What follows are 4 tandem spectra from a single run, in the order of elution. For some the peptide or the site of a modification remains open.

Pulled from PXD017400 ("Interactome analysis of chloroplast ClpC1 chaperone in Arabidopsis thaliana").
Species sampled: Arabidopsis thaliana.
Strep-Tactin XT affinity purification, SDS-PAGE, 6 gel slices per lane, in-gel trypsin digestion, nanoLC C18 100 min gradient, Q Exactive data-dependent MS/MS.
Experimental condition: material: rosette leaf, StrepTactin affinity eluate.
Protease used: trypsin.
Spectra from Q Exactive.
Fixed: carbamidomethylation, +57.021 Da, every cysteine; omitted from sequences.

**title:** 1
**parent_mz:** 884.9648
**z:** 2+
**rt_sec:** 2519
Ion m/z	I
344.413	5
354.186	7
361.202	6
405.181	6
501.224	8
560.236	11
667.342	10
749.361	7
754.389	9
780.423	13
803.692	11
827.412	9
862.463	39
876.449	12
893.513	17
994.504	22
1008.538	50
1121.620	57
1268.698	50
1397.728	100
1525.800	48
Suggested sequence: DKQEFIDIIETVYR [0.99]
Fragment matches:
b4 501.22
y5 667.34
y12-H2O++ 754.39
y6 780.42
precursor-NH3++ 876.45
y7 893.51
y8 1008.54
y9 1121.62
y10 1268.70
y11 1397.73
y12 1525.80

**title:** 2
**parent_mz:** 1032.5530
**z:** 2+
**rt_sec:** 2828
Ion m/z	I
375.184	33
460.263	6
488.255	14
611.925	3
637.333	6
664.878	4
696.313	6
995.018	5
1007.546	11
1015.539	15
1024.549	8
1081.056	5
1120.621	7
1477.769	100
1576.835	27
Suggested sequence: NM(ox)IIVPEMIGSIIGVYNGK [0.90]
Fragment matches:
b4 488.26
y6 637.33
y10 1007.55
y11 1120.62
y14 1477.77
y15 1576.84

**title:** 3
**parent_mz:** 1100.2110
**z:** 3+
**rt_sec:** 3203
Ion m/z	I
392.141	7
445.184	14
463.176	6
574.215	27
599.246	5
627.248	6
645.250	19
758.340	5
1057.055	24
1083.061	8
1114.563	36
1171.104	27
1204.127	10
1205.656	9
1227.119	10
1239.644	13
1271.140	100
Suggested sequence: (pyro)-QAFDEAIAELDTLGEESYKDSTLIM(ox)QLLR [0.90]
Fragment matches:
b5 574.22
b6-H2O 627.25
b6 645.25
b7 758.34
y18++ 1057.06
y19++ 1114.56
y20++ 1171.10
y10 1205.66
y21-NH3++ 1227.12
y22++ 1271.14

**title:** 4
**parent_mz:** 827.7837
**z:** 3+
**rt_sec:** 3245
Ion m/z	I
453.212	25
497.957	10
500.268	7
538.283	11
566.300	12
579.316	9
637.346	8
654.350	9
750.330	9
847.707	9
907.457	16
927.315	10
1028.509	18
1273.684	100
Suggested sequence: (pyro)-QGVQGISDIITIPGLVNVDFADVK [0.60]
Fragment matches:
b5 453.21
b6 566.30
y5 579.32
y12++ 637.35
y8 907.46
y12 1273.68